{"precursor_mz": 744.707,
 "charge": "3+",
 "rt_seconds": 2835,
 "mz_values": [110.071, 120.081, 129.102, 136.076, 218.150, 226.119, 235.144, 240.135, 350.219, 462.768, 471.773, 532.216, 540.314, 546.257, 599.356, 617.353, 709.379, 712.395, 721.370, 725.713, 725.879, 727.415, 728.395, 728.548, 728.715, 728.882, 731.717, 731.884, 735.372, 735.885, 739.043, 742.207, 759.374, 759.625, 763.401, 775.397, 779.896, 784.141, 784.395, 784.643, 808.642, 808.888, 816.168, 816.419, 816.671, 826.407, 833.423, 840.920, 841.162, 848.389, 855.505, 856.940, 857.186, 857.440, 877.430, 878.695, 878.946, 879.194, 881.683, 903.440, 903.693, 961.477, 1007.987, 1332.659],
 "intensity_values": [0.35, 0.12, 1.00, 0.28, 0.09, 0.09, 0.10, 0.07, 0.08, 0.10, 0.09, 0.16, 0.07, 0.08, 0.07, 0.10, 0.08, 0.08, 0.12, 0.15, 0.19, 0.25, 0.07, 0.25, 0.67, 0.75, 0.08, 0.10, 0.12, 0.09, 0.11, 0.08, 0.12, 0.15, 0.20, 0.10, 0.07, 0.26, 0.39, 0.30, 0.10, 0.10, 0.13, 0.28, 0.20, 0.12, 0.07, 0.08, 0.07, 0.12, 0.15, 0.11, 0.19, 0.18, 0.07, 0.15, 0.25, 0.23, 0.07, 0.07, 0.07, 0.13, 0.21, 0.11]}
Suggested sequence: YVQARDDILNGSHPVSFDKA 90%
PTMs: none
Cleavages seen: 6 of 19
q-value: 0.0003
From protein: Talin-1 (TLN1, Q9Y490)
Fragment matches: immonium H 110.071; immonium F 120.081; immonium Y 136.076; y2 218.150; a2 235.144; y7 763.401; b15^2+ 833.423; b7 848.389; y16-17^2+ 877.430; b8 961.477; b18^2+ 1007.987; b12 1332.659

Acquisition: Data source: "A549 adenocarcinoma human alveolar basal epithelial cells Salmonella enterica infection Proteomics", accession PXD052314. Organisms in this study: Escherichia coli and Homo sapiens. The sample: strain: A549; material: cells. Measurement was carried out with no protease digestion. The peptide ions were fragmented by HCD; the mass spectrometer was Orbitrap Exploris 480.